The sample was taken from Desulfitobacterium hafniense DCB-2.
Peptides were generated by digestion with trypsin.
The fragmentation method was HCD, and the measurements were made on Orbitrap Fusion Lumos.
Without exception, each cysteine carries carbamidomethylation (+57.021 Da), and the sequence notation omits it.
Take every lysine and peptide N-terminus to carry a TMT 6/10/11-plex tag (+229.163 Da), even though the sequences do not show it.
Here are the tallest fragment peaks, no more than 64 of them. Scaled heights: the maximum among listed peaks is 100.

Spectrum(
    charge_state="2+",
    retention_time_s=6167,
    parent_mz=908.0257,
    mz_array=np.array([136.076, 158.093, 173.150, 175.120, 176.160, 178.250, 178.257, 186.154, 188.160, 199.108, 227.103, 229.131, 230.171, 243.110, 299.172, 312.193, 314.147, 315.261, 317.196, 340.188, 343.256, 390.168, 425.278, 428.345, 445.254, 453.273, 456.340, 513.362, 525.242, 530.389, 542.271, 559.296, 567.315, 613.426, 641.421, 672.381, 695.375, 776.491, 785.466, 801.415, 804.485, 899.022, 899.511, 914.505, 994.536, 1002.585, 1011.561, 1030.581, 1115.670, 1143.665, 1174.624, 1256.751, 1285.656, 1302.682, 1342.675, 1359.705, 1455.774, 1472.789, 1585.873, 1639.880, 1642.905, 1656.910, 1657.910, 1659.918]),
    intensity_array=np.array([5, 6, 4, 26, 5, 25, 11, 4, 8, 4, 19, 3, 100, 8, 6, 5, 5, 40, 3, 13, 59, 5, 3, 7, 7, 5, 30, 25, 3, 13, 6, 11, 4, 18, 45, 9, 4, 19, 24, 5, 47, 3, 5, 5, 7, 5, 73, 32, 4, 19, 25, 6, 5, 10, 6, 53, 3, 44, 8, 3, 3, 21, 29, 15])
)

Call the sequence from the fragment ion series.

For the precursor at m/z 908.0257 in charge state 2+, the neutral mass is 1814.037 Da.

y ions, from the C-terminus, starting at water plus a proton (19.018):
y1 175.120: +156.102 = R
y3 317.196: +142.076 = tentatively A + A
y4 445.254: +128.058 = Q
y5 559.296: +114.042 = N
y6 672.381: +113.085 = L/I
y7 785.466: +113.085 = L/I
y8 914.505: +129.039 = E
y9 1011.561: +97.056 = P
y10 1174.624: +163.063 = Y
y11 1302.682: +128.058 = Q
y12 1359.705: +57.023 = G
y13 1472.789: +113.084 = L/I
How far from the last y ion to MH+? 342.26 = L/I with the terminal +229.16

b series, read from the N-terminus, beginning at a proton (1.007):
b1 343.256: +342.249 = L/I with the terminal +229.16
b2 456.340: +113.084 = L/I
b3 513.362: +57.022 = G
b4 641.421: +128.059 = Q
b5 804.485: +163.064 = Y
b7 1030.581: +226.096 = a gap that could be E + P
b8 1143.665: +113.084 = L/I
b9 1256.751: +113.086 = L/I

Putting the steps together: LLGQYPELLNQ<gap 142.076>R. This is not a full sequence. Each L may be isoleucine.

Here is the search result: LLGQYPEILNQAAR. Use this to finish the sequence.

AA weighs 142.074, for the gap of 142.076.
Its calculated mass is 1814.025 Da, and the precursor gives 1814.037.

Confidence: 99%
Fragment annotation: immonium Y 136.076; y1-NH3 158.093; y1 175.120; PE-CO internal 199.108; PE internal 227.103; y2-NH3 229.131; intact tag 230.171; NQ internal 243.110; LGQ internal 299.172; NQA internal 314.147; a1 315.261; y3 317.196; PEI internal 340.188; b1 343.256; YPE internal 390.168; a2 428.345; y4 445.254; PEIL internal 453.273; b2 456.340; b3 513.362; y5-NH3 542.271; y5 559.296; PEILN internal 567.315; a4 613.426; b4 641.421; y6 672.381; PEILNQ internal 695.375; a5 776.491; y7 785.466; b5 804.485; parent-H2O++ 899.022; parent-NH3++ 899.511; y8 914.505; y9-NH3 994.536; a7 1002.585; y9 1011.561; b7 1030.581; a8 1115.670; b8 1143.665; y10 1174.624; b9 1256.751; y11-NH3 1285.656; y11 1302.682; y12-NH3 1342.675; y12 1359.705; y13-NH3 1455.774; y13 1472.789